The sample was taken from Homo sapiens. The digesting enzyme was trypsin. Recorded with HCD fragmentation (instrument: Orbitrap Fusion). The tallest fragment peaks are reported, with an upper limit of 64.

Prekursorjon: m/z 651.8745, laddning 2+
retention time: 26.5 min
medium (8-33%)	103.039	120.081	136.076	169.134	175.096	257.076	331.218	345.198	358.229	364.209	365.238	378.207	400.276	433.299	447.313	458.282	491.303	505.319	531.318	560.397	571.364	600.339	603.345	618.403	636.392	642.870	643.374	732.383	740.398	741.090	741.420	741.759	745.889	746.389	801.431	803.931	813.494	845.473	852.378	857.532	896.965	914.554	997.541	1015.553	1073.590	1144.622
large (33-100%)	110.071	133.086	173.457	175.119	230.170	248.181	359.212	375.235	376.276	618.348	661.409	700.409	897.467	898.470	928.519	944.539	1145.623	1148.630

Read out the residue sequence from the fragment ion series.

Precursor m/z 651.8745 at 2+ works out to 1301.734 Da neutral mass.

y series, reading in from the C-terminus, initial value water plus a proton (19.018):
y1 175.119: +156.101 = R
y3 375.235: +200.116 = possibly L/I + S, or T + V
y5 603.345: +228.110 = possibly D + L/I, or E + V, or M + P
y6 732.383: +129.038 = E
y7 845.473: +113.090 = L/I
y8 944.539: +99.066 = V
Step from the final y ion to the whole peptide (MH+): 358.20 = E with the terminal +229.16

b series, N-terminal residue first, counted from a proton (1.007):
b1 359.212: +358.205 = E with the terminal +229.16
b2 458.282: +99.070 = V
b3 571.364: +113.082 = L/I
b4 700.409: +129.045 = E
b5 813.494: +113.085 = L/I
b6 928.519: +115.025 = D
b7 1015.553: +87.034 = S
MH+ - H2O - last b ion: 269.18 = possibly L/I + R

Given the precursor mass, the b ion at 1015.553 and the y ion at 175.119 break bonds that are 113.08 apart: L/I

Record: peptide (tmt)-EVLELDSIR, matched; mass 1301.739 Da, calculated. The masses do not tell L from I, so that choice is not read from the ladders.

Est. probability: 99%
Marked peaks:
175.119	y1
375.235	y3
603.345	y5
732.383	y6
845.473	y7
944.539	y8
359.212	b1
458.282	b2
571.364	b3
700.409	b4
813.494	b5
928.519	b6
1015.553	b7
997.541	b7-H2O
331.218	a1
642.870	parent-H2O^2+
230.170	intact tag
643.374	parent-H2O^2+ 13C